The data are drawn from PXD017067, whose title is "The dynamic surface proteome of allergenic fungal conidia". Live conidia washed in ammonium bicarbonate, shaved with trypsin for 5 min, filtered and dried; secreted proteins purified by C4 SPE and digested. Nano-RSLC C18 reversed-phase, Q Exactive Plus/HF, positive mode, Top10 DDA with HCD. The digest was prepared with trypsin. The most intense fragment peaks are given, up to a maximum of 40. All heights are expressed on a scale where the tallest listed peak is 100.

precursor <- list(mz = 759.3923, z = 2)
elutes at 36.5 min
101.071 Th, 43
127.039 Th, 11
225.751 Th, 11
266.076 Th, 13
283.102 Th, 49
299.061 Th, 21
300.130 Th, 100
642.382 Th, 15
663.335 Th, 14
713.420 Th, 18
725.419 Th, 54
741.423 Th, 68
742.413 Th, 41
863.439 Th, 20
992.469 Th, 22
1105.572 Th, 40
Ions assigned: 663.335 is y7, 863.439 is y9 +SI, 1105.572 is y11 +LE, 300.130 is b3 +NGQ, 283.102 is b3-NH3, 101.071 is imm. Q
Call: NGQILESISGSDAVK 0.85
Share of listed intensity explained: 49% | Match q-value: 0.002 | Source protein: Thioredoxin, putative (AFUA_2G14960, Q4X024) | Order taken from the database: N1-Q3, L5-E6, S7-I8, S9-K15